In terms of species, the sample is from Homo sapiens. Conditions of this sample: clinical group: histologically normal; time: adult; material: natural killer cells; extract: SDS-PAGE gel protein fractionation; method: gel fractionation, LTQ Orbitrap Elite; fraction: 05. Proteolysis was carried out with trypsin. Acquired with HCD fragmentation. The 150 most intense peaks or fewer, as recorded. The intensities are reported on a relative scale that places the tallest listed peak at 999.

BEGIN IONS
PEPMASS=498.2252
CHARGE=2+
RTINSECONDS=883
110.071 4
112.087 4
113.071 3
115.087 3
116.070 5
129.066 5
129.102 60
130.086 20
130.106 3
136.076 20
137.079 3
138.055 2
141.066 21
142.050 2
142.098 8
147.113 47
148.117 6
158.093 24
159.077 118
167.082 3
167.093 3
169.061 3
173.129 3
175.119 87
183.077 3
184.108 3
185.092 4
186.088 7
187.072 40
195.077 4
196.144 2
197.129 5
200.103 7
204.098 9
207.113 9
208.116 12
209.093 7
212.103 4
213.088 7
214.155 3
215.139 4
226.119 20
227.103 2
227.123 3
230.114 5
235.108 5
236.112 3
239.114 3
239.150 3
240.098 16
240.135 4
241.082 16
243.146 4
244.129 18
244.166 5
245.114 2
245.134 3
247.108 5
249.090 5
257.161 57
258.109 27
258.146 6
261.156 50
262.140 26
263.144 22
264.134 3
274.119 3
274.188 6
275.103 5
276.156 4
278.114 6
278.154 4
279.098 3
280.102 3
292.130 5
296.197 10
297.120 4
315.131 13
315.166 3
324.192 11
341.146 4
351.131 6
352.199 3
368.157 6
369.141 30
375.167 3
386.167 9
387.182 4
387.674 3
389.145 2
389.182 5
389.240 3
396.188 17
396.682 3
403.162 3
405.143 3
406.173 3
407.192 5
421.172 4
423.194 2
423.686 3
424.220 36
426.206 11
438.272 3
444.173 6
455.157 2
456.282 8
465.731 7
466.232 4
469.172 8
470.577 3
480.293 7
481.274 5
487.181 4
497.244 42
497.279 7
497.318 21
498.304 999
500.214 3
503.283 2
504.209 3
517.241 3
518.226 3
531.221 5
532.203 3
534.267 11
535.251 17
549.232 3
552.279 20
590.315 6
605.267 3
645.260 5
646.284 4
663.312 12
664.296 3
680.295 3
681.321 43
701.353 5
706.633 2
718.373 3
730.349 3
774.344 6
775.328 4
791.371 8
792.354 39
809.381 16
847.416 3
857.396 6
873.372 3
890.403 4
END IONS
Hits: {"DAQEQYNK": "99%"}
PTMs: none | Calculated mass: 994.4356 Da | Error: +0.3 ppm | Matched intensity: 29% | Source protein: Protein diaphanous homolog 1 (DIAPH1, O60610) | Organism: Homo sapiens | Measured neutral mass: 994.436 Da
Matched peaks: 147.113 = y1 | 261.156 = y2 | 424.220 = y3 | 552.279 = y4 | 681.321 = y5 | 809.381 = y6 | 187.072 = b2 | 315.131 = b3 | 444.173 = b4 | 129.102 = y1-H2O | 130.086 = y1-NH3 | 243.146 = y2-H2O | 244.129 = y2-NH3 | 407.192 = y3-NH3 | 534.267 = y4-H2O | 535.251 = y4-NH3 | 663.312 = y5-H2O | 664.296 = y5-NH3 | 791.371 = y6-H2O | 792.354 = y6-NH3 | 396.188 = y6-H2O++ | 396.682 = y6-NH3++ | 169.061 = b2-H2O | 297.120 = b3-H2O | 159.077 = a2 | 200.103 = int AQ | 230.114 = int QE-CO | 240.098 = int QE-H2O | 258.109 = int QE | 264.134 = int QY-CO | 278.114 = int YN | 292.130 = int QY | 368.157 = int QEQ-H2O | 386.167 = int QEQ | 403.162 = int EQY-H2O | 406.173 = int QYN | 421.172 = int EQY | 549.232 = int QEQY | 136.076 = imm. Y | 130.106 = y1-H2O isotope | 137.079 = imm. Y isotope | 148.117 = y1 isotope | 245.134 = y2-NH3 isotope